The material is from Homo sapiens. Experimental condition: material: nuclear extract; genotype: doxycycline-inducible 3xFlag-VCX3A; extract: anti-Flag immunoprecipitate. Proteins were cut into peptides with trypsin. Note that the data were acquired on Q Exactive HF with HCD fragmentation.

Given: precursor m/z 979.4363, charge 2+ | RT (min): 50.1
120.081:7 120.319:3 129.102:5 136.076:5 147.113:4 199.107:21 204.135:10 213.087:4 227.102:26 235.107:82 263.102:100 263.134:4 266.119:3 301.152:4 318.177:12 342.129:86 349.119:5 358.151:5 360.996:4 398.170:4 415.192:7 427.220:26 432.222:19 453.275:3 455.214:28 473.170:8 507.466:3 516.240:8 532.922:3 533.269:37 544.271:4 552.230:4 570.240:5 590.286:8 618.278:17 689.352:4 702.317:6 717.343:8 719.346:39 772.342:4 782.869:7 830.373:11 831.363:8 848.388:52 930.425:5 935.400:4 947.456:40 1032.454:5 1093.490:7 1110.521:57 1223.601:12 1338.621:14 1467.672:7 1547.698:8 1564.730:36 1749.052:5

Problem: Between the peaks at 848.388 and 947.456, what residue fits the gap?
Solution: Measured gap 99.068 versus residue mass 99.068: a match to valine (V).

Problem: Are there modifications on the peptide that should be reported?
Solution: No modification to report.

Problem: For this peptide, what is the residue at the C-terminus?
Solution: K, that is, lysine.

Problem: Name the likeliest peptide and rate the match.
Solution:
1. DFMPEDIYVEWTNNGK (0.99)

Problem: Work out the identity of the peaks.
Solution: 263.102 (b2) | 342.129 (int PED) | 235.107 (a2) | 1110.521 (y9) | 848.388 (y7) | 947.456 (y8) | 719.346 (y6) | 533.269 (y5) | 1564.730 (y13) | 455.214 (int PEDI) | 227.102 (int PE) | 199.107 (int PE-CO) | 432.222 (y4) | 618.278 (int PEDIY) | 1338.621 (y11) | 318.177 (y3) | 1223.601 (y10) | 830.373 (y7-H2O) | 204.135 (y2) | 831.363 (y7-NH3) | 473.170 (int MPED) | 516.240 (y5-NH3) | 717.343 (int PEDIYV) | 1547.698 (y13-NH3) | 415.192 (y4-NH3) | 120.081 (immonium F) | 1093.490 (y9-NH3) | 1467.672 (y12) | 782.869 (y13²⁺) | 702.317 (y6-NH3) | 930.425 (y8-NH3) | 136.076 (immonium Y) | 129.102 (y1-H2O) | 147.113 (y1) | 301.152 (y3-NH3)

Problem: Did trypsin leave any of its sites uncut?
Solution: Count: 0.

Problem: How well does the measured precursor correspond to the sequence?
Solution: With a calculated m/z of 979.4355, the error comes to +0.9 ppm.

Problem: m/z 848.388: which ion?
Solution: Peak m/z 848.388 -> y7: the last 7 residues (EWTNNGK), charge 1+.